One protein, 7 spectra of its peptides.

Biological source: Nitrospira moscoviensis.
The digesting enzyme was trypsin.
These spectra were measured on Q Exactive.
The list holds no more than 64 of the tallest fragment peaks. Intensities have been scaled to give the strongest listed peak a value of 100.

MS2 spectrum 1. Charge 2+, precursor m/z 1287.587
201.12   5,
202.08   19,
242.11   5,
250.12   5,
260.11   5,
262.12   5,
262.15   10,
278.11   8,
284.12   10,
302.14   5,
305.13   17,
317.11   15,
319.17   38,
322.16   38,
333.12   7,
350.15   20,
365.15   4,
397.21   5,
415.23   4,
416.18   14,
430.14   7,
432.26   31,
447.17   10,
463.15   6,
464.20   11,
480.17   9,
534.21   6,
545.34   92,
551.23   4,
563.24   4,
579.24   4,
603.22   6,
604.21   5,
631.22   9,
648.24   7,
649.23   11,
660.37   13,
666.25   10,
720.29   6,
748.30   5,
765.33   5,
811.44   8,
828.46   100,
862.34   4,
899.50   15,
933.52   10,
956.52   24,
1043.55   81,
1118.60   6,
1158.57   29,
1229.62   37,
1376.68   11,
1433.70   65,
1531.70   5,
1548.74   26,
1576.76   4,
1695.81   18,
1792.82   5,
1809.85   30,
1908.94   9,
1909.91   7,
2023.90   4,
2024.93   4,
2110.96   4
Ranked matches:
1) WYNSDVNFDGFADSGAPADILGSR | 99%
Ion assignments: 202.08 NS internal; 262.12 NF internal; 262.15 y2; 278.11 YN internal; 284.12 PAD internal; 302.14 y3-NH3; 317.11 NSD internal; 319.17 y3; 322.16 a2; 350.15 b2; 365.15 YNS internal; 397.21 PADI internal; 415.23 y4-NH3; 416.18 NSDV internal; 432.26 y4; 447.17 b3-NH3; 464.20 b3; 480.17 YNSD internal; 545.34 y5; 648.24 b5-H2O; 649.23 b5-NH3; 660.37 y6; 666.25 b5; 748.30 b6-NH3; 765.33 b6; 811.44 y8-NH3; 828.46 y8; 862.34 b7-NH3; 899.50 y9; 956.52 y10; 1043.55 y11; 1158.57 y12; 1229.62 y13; 1376.68 y14; 1433.70 y15; 1531.70 y16-NH3; 1548.74 y16; 1695.81 y17; 1792.82 y18-NH3; 1809.85 y18; 2110.96 y21

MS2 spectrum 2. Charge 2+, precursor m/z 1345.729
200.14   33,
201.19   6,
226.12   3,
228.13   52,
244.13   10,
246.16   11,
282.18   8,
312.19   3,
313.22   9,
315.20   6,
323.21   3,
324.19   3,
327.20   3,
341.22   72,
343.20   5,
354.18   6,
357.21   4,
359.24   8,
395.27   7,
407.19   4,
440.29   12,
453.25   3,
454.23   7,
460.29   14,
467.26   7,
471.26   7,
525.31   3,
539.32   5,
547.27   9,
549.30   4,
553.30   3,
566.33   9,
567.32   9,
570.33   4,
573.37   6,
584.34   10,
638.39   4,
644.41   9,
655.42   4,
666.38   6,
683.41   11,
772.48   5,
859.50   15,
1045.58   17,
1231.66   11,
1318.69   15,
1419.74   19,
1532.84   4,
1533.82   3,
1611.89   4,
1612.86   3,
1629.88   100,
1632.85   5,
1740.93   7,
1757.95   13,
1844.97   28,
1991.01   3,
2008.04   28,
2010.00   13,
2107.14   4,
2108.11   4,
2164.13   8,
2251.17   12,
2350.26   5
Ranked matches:
1) NLIVSGVYSQPITSWWSQALTLAR | 99%
Ion assignments: 200.14 a2; 226.12 QP internal; 228.13 b2; 244.13 VSG internal; 246.16 y2; 312.19 PIT internal; 313.22 a3; 323.21 b3-H2O; 324.19 b3-NH3; 341.22 b3; 343.20 VSGV internal; 357.21 IVSG internal; 359.24 y3; 407.19 SGVY internal; 440.29 b4; 460.29 y4; 566.33 b6-H2O; 567.32 b6-NH3; 573.37 y5; 584.34 b6; 644.41 y6; 655.42 a7; 666.38 b7-NH3; 683.41 b7; 772.48 y7; 859.50 y8; 1045.58 y9; 1231.66 y10; 1318.69 y11; 1419.74 y12; 1612.86 y14-NH3; 1629.88 y14; 1740.93 y15-NH3; 1757.95 y15; 1844.97 y16; 1991.01 y17-NH3; 2008.04 y17; 2164.13 y19; 2251.17 y20

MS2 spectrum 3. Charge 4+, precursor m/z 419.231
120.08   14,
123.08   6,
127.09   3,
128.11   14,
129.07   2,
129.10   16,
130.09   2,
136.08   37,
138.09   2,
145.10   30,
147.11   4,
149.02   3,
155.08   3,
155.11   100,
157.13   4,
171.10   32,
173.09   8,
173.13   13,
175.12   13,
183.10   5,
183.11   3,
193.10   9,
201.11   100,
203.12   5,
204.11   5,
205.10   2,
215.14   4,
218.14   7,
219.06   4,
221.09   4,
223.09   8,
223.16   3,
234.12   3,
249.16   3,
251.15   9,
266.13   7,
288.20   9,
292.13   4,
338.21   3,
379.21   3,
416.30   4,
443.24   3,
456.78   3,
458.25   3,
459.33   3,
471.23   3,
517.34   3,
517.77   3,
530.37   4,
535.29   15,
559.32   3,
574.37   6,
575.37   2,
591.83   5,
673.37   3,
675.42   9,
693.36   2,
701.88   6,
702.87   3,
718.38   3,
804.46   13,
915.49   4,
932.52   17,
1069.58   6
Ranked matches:
1) VTAGYLHQETGTKLR | 99%
Ion assignments: 136.08 Y immonium; 173.13 a2; 175.12 y1; 183.11 b2-H2O; 288.20 y2; 292.13 AGY internal; 338.21 y6(2+); 416.30 y3; 458.25 y8-NH3(2+); 517.34 y4; 535.29 y9(2+); 574.37 y5; 591.83 y10(2+); 673.37 y11(2+); 675.42 y6; 693.36 y12-NH3(2+); 701.88 y12(2+); 804.46 y7; 915.49 y8-NH3; 932.52 y8; 1069.58 y9

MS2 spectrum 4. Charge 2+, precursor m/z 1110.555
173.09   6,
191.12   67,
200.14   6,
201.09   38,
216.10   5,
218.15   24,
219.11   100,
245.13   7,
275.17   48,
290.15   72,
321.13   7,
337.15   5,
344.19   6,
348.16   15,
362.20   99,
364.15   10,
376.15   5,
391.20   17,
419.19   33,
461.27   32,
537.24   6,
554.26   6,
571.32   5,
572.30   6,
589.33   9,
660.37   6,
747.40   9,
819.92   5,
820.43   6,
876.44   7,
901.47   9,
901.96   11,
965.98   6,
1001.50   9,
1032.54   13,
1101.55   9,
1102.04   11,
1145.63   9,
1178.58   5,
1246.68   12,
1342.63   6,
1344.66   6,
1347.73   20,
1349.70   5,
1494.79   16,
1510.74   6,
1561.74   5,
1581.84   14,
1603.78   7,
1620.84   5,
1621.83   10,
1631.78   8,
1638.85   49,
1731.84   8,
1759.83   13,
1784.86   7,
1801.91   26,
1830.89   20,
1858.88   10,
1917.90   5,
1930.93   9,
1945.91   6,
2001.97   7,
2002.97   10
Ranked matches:
1) AFAEYGSFTTLRESAQVSGAK | 99%
Ion assignments: 173.09 AE-CO internal; 191.12 a2; 200.14 y2-H2O; 201.09 AE internal; 216.10 SGA internal; 218.15 y2; 219.11 b2; 275.17 y3; 290.15 b3; 344.19 y4-H2O; 348.16 FAE internal; 362.20 y4; 364.15 AEY internal; 391.20 a4; 419.19 b4; 461.27 y5; 571.32 y6-H2O; 572.30 y6-NH3; 589.33 y6; 660.37 y7; 747.40 y8; 819.92 y16(2+); 876.44 y9; 901.47 y17(2+); 965.98 y18(2+); 1001.50 y19(2+); 1032.54 y10; 1101.55 prec-H2O(2+); 1102.04 prec-NH3(2+); 1145.63 y11; 1246.68 y12; 1344.66 b12; 1347.73 y13; 1494.79 y14; 1581.84 y15; 1603.78 a15; 1620.84 y16-H2O; 1621.83 y16-NH3; 1631.78 b15; 1638.85 y16; 1731.84 a16; 1759.83 b16; 1784.86 y17-NH3; 1801.91 y17; 1830.89 a17; 1858.88 b17; 1945.91 b18; 2001.97 y19; 2002.97 b19

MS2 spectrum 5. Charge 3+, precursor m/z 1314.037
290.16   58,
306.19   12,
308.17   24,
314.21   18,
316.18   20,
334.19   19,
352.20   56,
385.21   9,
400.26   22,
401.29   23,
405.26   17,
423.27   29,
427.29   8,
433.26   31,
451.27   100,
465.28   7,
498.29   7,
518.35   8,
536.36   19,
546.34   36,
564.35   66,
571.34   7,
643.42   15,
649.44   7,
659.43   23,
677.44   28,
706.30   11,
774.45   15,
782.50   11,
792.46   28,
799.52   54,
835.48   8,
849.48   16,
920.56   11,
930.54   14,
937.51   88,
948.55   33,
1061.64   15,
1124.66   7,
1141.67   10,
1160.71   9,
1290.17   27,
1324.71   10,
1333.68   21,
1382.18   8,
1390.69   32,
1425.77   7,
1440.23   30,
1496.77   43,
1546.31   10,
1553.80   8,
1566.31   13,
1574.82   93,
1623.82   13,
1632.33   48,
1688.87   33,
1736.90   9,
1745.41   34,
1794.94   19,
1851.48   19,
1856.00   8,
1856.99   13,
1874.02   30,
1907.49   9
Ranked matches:
1) HTLVLIDGVIVNSPTTGAYDFGNLTAENIDRIEILR | 99%
Ion assignments: 314.21 TLV internal; 334.19 b3-H2O; 352.20 b3; 385.21 IDGV internal; 400.26 y6(2+); 401.29 y3; 423.27 a4; 427.29 TLVL internal; 433.26 b4-H2O; 451.27 b4; 536.36 a5; 546.34 b5-H2O; 564.35 b5; 571.34 y9(2+); 643.42 y5; 649.44 a6; 659.43 b6-H2O; 677.44 b6; 774.45 b7-H2O; 782.50 y6-NH3; 792.46 b7; 799.52 y6; 835.48 y14(2+); 849.48 b8; 920.56 a9; 930.54 b9-H2O; 937.51 y16(2+); 948.55 b9; 1061.64 b10; 1141.67 y9; 1160.71 b11; 1290.17 y23(2+); 1333.68 y24(2+); 1382.18 y25-NH3(2+); 1390.69 y25(2+); 1425.77 y12-NH3; 1440.23 y26(2+); 1496.77 y27(2+); 1546.31 y28(2+); 1566.31 y29-NH3(2+); 1574.82 y29(2+); 1623.82 y30-NH3(2+); 1632.33 y30(2+); 1688.87 y31(2+); 1736.90 y32-NH3(2+); 1745.41 y32(2+); 1794.94 y33(2+); 1851.48 y34(2+); 1856.00 y16-H2O; 1856.99 y16-NH3; 1874.02 y16

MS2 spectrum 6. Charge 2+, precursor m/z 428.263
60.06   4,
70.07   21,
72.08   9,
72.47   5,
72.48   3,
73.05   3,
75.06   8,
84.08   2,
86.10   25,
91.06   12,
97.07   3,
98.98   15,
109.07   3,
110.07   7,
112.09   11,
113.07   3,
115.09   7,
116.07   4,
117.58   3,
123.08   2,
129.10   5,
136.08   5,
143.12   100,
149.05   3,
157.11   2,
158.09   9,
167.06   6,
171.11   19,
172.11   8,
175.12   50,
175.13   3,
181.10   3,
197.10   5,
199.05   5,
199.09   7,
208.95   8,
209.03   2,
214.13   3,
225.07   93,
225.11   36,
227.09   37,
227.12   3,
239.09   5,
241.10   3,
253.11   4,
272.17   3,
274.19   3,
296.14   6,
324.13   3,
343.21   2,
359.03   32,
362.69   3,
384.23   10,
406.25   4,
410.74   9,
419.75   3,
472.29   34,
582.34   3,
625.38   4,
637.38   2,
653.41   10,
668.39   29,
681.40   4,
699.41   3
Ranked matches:
1) GIGRPTVR | 90%
Ion assignments: 70.07 P immonium; 72.08 V immonium; 86.10 L/I immonium; 112.09 R-NH3 immonium; 143.12 a2; 157.11 y1-H2O; 158.09 y1-NH3; 171.11 b2; 175.12 y1; 214.13 GR internal; 274.19 y2; 343.21 y6(2+); 384.23 b4; 419.75 prec-NH3(2+); 472.29 y4; 582.34 b6; 653.41 a7; 668.39 y6-NH3; 681.40 b7

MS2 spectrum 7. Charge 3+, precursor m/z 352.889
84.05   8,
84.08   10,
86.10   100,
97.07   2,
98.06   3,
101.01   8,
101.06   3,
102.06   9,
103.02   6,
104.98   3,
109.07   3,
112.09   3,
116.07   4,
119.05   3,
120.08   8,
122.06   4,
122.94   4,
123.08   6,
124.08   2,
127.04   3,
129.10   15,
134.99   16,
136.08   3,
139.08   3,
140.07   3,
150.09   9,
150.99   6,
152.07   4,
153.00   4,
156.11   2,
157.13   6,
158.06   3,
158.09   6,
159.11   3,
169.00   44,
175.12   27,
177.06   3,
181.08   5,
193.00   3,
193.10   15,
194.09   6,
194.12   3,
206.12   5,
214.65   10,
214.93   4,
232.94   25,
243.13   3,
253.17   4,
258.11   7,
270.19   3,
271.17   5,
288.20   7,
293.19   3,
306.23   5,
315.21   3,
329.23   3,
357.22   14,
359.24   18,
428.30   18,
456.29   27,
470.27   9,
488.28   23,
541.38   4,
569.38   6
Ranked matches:
1) IRSVIEALR | 99%
Ion assignments: 84.05 E-H2O immonium; 86.10 L/I immonium; 102.06 E immonium; 112.09 R-NH3 immonium; 158.09 y1-NH3; 175.12 y1; 253.17 b2-NH3; 270.19 b2; 271.17 y2-NH3; 288.20 y2; 329.23 a3; 357.22 b3; 359.24 y3; 428.30 a4; 456.29 b4; 470.27 y4-H2O; 488.28 y4; 541.38 a5; 569.38 b5

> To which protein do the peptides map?
Putative Vitamin B12 transporter BtuB (NITMOv2_1830, A0A0K2GBC1).

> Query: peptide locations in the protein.
IRSVIEALR (75-83), HTLVLIDGVIVNSPTTGAYDFGNLTAENIDRIEILR (111-146), GIGRPTVR (169-176), AFAEYGSFTTLRESAQVSGAK (177-197), WYNSDVNFDGFADSGAPADILGSR (254-277), NLIVSGVYSQPITSWWSQALTLAR (282-305), VTAGYLHQETGTKLR (435-449).

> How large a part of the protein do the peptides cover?
The peptides cover 137 of the 674 residues, i.e. 20%.